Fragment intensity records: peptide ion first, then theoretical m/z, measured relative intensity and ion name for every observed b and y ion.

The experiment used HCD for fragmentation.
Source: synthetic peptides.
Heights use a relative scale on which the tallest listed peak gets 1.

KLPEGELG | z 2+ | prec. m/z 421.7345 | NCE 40
189.1234 1.00 "y_2"
234.6445 0.02 "b_4^2+"
242.1863 0.31 "b_2"
339.2391 0.07 "b_3"
468.2816 0.11 "b_4"
504.2300 0.02 "y_5"
525.3031 0.19 "b_5"
601.2828 0.04 "y_6"
654.3457 0.39 "b_6"

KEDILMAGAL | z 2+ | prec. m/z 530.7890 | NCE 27
132.1019 0.74 "y_1"
203.1390 0.20 "y_2"
260.1605 0.09 "y_3"
331.1976 0.08 "y_4"
365.6938 0.05 "b_6^2+"
373.1718 0.03 "b_3"
401.2124 0.26 "b_7^2+"
429.7231 0.14 "b_8^2+"
462.2381 0.09 "y_5"
465.2417 0.07 "b_9^2+"
486.2558 0.07 "b_4"
575.3221 0.04 "y_6"
599.3399 0.19 "b_5"
730.3804 0.25 "b_6"
801.4175 0.29 "b_7"
803.4332 0.31 "y_8"
858.4390 0.76 "b_8"
929.4761 1.00 "b_9"

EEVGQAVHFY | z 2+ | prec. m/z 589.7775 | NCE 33
182.0812 0.09 "y_1"
259.0925 0.70 "b_2"
329.1496 0.15 "y_2"
358.1609 0.04 "b_3"
382.6899 0.02 "y_6^2+"
460.7349 0.03 "y_8^2+"
466.2085 1.00 "y_3"
565.2769 0.18 "y_4"
614.2780 0.01 "b_6"
636.3140 0.45 "y_5"
764.3726 0.09 "y_6"
821.3940 0.81 "y_7"
850.4053 0.01 "b_8"
920.4625 0.33 "y_8"
1049.5051 0.01 "y_9"

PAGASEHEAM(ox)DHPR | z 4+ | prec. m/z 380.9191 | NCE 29
169.0972 0.15 "b_2"
175.1190 0.28 "y_1"
205.1190 0.08 "y_3^2+"
272.1717 1.00 "y_2"
297.1557 0.06 "b_4"
336.8154 0.04 "y_8^3+"
408.8402 0.09 "y_10^3+"
409.2306 0.48 "y_3"
432.5193 0.07 "y_11^3+"
451.5265 0.08 "y_12^3+"
504.7194 0.20 "y_8^2+"
524.2576 0.18 "y_4"
612.7567 0.18 "y_10^2+"
676.7860 0.07 "y_12^2+"
742.3301 0.09 "y_6"

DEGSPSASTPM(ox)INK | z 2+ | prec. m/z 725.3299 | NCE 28
147.1128 0.02 "y_1"
245.0768 0.30 "b_2"
261.1557 0.08 "y_2"
302.0983 0.28 "b_3"
374.2398 0.03 "y_3"
389.1303 0.27 "b_4"
486.1831 0.01 "b_5"
521.2752 0.01 "y_4"
531.2684 1.00 "y_10^2+"
573.2151 0.01 "b_6"
574.7844 0.07 "y_11^2+"
603.2952 0.02 "y_12^2+"
618.3279 0.24 "y_5"
644.2522 0.02 "b_7"
719.3756 0.09 "y_6"
731.2842 0.01 "b_8"
806.4077 0.19 "y_7"
832.3319 0.01 "b_9"
877.4448 0.12 "y_8"
964.4768 0.13 "y_9"
1061.5295 0.69 "y_10"
1076.4200 0.01 "b_11"
1148.5616 0.02 "y_11"
1189.5042 0.01 "b_12"
1205.5830 0.05 "y_12"

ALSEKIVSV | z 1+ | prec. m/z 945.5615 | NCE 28
185.1284 0.05 "b_2"
205.1183 0.01 "y_2"
272.1605 0.04 "b_3"
401.2031 0.17 "b_4"
529.2980 0.31 "b_5"
545.3657 0.08 "y_5"
642.3821 1.00 "b_6"
674.4083 0.03 "y_6"
741.4505 0.87 "b_7"
761.4404 0.04 "y_7"
828.4825 0.22 "b_8"

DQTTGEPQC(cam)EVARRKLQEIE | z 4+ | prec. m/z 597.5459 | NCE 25
148.0604 0.20 "y_1"
244.0928 0.47 "b_2"
261.1445 0.04 "y_2"
345.1405 0.07 "b_3"
585.9772 0.48 "y_14^3+"
628.9914 0.02 "y_15^3+"
647.9985 0.24 "y_16^3+"
681.6811 0.50 "y_17^3+"
685.8912 0.02 "y_11^2+"
715.3636 1.00 "y_18^3+"
747.3745 0.03 "b_19^3+"
765.9065 0.10 "y_12^2+"
829.9358 0.02 "y_13^2+"
878.4622 0.38 "y_14^2+"
942.9835 0.04 "y_15^2+"
971.4942 0.27 "y_16^2+"
1022.0180 0.02 "y_17^2+"

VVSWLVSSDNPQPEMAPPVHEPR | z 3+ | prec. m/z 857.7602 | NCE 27
175.1190 0.03 "y_1"
199.1441 0.33 "b_2"
272.1717 0.34 "y_2"
286.1761 0.17 "b_3"
401.2143 0.06 "y_3"
416.2272 0.31 "y_7^2+"
472.2554 0.09 "b_4"
517.2660 0.02 "y_9^2+"
538.2732 0.11 "y_4"
581.7873 0.02 "y_10^2+"
585.3395 0.32 "b_5"
630.3137 0.44 "y_11^2+"
684.4079 0.13 "b_6"
734.3944 0.13 "y_6"
742.8694 0.37 "y_13^2+"
771.4399 0.04 "b_7"
799.8908 0.22 "y_14^2+"
831.4471 1.00 "y_7"
900.9203 0.25 "y_16^2+"
902.4843 0.22 "y_8"
944.4363 0.89 "y_17^2+"
973.4989 0.03 "b_9"
993.9705 0.89 "y_18^2+"
1033.5248 0.12 "y_9"
1050.5126 0.47 "y_19^2+"
1087.5419 0.06 "b_10"
1143.5522 0.08 "y_20^2+"
1162.5674 0.05 "y_10"
1187.0682 0.43 "y_21^2+"
1236.6024 0.03 "y_22^2+"
1259.6201 0.96 "y_11"
1484.7314 0.07 "y_13"